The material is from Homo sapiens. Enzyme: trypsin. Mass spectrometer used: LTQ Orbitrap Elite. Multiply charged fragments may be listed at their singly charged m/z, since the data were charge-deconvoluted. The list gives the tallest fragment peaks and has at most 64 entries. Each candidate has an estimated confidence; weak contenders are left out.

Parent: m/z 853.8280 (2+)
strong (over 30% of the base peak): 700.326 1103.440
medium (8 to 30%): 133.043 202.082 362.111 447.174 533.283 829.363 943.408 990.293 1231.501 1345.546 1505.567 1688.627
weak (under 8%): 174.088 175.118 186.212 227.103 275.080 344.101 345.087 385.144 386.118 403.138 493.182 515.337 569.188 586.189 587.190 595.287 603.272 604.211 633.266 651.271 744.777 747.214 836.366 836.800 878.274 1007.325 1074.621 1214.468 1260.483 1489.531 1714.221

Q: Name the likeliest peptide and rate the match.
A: NSC(cam)NQC(cam)NEPRPEDS (prob. 99%)

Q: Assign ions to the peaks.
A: 447.174: y4, 603.272: y5, 700.326: y6, 829.363: y7, 943.408: y8, 1103.440: y9, 1231.501: y10, 1345.546: y11, 1505.567: y12, 202.082: b2, 362.111: b3, 604.211: b5, 878.274: b7, 1007.325: b8, 1260.483: b10, 1214.468: y10-NH3, 744.777: y12-NH3 2+, 344.101: b3-H2O, 345.087: b3-NH3, 587.190: b5-NH3, 747.214: b6-NH3, 990.293: b8-NH3, 174.088: a2, 227.103: int. EP, 275.080: int. C(cam)N, 403.138: int. C(cam)NQ, 133.043: imm. C(cam)

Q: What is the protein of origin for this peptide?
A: TATA-binding protein-associated factor 2N (TAF15, Q92804), residues 374 to 387.

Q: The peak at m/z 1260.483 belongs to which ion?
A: m/z 1260.483 is identified as b10, representing the first 10 residues (NSCNQCNEPR), charge 1+.

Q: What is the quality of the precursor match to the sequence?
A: Against the calculated m/z of 853.8283, the error is -0.4 ppm.